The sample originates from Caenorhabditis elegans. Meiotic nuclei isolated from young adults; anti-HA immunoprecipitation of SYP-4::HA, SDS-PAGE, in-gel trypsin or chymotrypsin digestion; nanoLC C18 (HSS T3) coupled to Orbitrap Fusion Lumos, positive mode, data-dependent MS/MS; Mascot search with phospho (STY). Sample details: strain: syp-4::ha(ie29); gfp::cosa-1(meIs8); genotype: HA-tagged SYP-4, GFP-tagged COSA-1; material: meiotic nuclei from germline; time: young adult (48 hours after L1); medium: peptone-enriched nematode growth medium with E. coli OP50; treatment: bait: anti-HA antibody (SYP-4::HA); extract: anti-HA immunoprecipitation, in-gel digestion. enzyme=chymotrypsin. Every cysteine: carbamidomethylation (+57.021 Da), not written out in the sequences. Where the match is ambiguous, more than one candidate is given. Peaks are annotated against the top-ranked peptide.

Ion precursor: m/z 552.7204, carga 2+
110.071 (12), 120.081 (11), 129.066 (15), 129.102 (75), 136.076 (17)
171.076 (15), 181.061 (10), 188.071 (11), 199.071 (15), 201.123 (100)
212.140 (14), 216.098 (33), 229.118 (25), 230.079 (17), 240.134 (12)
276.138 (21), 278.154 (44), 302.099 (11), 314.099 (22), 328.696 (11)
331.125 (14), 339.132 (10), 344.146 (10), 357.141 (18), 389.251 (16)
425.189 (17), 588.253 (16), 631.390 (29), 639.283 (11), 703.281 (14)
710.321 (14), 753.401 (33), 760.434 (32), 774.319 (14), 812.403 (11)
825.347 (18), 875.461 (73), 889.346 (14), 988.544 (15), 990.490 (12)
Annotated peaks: 136.076 immonium Y, 199.071 b(2)-NH3+, 216.098 b(2)+, 278.154 y(2)+, 302.099 internal DAD, 314.099 b(3)-NH3+, 331.125 b(3)+, 425.189 y(3)+, 588.253 y(4)+, 639.283 y(5)-CH4SO+, 703.281 y(5)+, 710.321 y(6)-CH4SO+, 774.319 y(6)+, 825.347 y(7)-CH4SO+, 889.346 y(7)+
Leading candidate: TNDADYM(+15.99)KM (prob. 75%) / TNDADYMKM(+15.99) (prob. 25%)
Same sequence; the site is what is uncertain.
Protein: Glutamate dehydrogenase (gdh-1, Q23621); Protein positions: 262-270; Organism: Caenorhabditis elegans; Neutral mass: 1103.426 Da